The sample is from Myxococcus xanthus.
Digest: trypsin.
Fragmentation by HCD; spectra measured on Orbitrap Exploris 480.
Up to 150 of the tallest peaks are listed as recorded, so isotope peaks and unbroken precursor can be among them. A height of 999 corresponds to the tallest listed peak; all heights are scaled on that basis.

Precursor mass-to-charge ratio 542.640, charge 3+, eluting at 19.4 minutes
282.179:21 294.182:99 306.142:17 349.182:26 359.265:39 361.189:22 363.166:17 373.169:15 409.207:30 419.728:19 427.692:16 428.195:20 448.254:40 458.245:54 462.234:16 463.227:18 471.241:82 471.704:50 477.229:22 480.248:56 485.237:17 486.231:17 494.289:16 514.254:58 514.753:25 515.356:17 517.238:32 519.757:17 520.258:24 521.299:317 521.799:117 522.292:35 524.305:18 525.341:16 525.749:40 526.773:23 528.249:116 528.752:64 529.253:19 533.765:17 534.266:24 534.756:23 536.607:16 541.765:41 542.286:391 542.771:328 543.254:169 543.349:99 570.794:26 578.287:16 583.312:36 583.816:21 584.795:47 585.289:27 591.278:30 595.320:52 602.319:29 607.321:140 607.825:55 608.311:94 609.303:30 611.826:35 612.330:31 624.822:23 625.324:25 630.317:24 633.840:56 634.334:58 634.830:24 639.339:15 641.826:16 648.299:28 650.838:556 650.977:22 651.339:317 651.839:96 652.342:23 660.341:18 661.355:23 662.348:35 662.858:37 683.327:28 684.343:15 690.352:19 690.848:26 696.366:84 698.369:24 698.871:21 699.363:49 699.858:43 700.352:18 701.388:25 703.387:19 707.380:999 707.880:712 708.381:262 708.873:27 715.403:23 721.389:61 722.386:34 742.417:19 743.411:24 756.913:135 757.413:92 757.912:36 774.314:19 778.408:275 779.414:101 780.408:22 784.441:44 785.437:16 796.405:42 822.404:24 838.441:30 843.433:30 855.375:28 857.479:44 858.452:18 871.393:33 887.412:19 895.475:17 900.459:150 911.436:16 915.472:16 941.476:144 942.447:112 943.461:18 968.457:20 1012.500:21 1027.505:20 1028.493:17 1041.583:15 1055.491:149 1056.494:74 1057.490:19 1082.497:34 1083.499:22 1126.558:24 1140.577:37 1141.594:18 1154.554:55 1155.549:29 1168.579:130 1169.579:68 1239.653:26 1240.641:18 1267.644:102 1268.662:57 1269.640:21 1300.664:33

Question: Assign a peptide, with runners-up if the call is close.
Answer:
  LVISGDTRPC[Carbamidomethyl]PALVK: very strong

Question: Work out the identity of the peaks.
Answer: 282.179 -> int. PAL, 359.265 -> y(3), 373.169 -> int. ISGD, 521.299 -> y(9)++, 521.799 -> y(9)++ isotope, 607.321 -> y(11)++, 607.825 -> y(11)++ isotope, 625.324 -> b(12)-H2O++, 641.826 -> y(12)-H2O++, 650.838 -> y(12)++, 651.339 -> y(12)++ isotope, 651.839 -> y(12)++ 2nd isotope, 652.342 -> y(12)++ 3rd isotope, 698.369 -> y(13)-H2O++, 698.871 -> y(13)-H2O++ isotope, 707.380 -> y(13)++, 707.880 -> y(13)++ isotope, 708.381 -> y(13)++ 2nd isotope, 756.913 -> y(14)++, 757.413 -> y(14)++ isotope, 757.912 -> y(14)++ 2nd isotope, 784.441 -> y(7), 1041.583 -> y(9), 1239.653 -> a(12), 1267.644 -> b(12), 1300.664 -> y(12)
Likely interfering peptide: AAYGLQADFK, 2+, precursor 542.28. Ions: 294.182 -> y(2), 363.166 -> b(4), 409.207 -> y(3), 480.248 -> y(4), 721.389 -> y(6), 778.408 -> y(7), 941.476 -> y(8)